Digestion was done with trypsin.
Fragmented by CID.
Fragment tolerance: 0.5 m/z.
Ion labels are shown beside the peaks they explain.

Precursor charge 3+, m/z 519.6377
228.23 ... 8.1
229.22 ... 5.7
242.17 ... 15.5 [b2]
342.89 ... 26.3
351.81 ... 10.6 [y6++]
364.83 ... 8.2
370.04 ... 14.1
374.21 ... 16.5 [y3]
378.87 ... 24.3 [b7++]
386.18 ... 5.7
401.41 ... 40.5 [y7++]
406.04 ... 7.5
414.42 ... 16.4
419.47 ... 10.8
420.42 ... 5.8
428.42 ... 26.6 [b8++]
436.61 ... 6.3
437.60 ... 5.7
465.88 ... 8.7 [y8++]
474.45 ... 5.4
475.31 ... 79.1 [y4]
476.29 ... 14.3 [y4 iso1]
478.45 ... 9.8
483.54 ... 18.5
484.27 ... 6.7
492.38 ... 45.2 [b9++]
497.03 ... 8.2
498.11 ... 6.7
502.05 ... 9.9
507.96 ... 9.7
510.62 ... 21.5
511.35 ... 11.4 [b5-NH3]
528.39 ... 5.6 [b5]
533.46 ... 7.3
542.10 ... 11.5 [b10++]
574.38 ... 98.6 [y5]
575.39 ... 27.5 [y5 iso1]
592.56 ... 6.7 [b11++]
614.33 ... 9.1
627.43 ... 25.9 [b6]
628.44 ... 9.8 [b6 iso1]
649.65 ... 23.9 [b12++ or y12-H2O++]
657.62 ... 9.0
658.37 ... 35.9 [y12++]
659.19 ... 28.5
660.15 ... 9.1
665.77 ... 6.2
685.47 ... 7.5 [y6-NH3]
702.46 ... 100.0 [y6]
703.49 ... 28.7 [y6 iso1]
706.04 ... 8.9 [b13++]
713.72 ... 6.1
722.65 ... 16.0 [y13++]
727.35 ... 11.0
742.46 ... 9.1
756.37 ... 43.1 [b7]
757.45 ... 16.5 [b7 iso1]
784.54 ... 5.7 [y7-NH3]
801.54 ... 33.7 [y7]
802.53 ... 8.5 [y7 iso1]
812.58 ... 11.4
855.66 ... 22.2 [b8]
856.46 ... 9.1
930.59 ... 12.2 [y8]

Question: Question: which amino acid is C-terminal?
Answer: Lysine, K.

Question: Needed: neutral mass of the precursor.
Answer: 1555.891 Da. Working: subtract the proton mass 1.00728 from the m/z, then multiply by 3.

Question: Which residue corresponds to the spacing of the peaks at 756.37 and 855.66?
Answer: With a residue mass of 99.07, valine (V) matches the gap of 99.29.

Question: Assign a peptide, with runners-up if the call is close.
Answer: IKTGQVEVQVTNIK
Confidence: very high, 99%

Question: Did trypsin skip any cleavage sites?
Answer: Uncut after K2; total 1.